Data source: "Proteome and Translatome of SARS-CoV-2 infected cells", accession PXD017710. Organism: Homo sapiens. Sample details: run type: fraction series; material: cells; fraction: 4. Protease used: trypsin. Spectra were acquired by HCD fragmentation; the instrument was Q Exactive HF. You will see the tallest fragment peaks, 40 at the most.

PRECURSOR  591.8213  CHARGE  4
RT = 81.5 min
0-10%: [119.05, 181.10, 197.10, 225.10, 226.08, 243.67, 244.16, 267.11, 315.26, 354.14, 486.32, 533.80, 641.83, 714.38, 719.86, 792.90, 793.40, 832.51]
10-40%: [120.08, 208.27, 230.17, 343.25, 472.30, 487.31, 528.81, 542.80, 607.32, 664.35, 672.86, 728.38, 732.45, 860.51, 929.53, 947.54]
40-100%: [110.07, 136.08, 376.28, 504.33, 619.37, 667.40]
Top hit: (tmt)-IEFLQSHENQEIYQK(tmt) (confidence 0.99)
Modified residues: a TMT 6/10/11-plex tag on the N-terminus and a TMT 6/10/11-plex tag on K15
Monoisotopic mass: 2363.2527 Da
Matched intensity: 90%
Fragment matches: 376.28 = y1+ | 504.33 = y2+ | 667.40 = y3+ | 343.25 = b1+ | 472.30 = b2+ | 619.37 = b3+ | 732.45 = b4+ | 860.51 = b5+ | 947.54 = b6+ | 542.80 = b7++ | 607.32 = b8++ | 664.35 = b9++ | 728.38 = b10++ | 792.90 = b11++ | 486.32 = y2-H2O+ | 487.31 = y2-NH3+ | 244.16 = y2-NH3++ | 929.53 = b6-H2O+ | 533.80 = b7-H2O++ | 719.86 = b10-NH3++ | 315.26 = a1+ | 832.51 = a5+ | 197.10 = int SH-CO | 225.10 = int SH | 267.11 = int HE | 354.14 = int SHE | 110.07 = Imm-H | 120.08 = Imm-F | 136.08 = Imm-Y | 230.17 = tag ion | 793.40 = b11++ iso1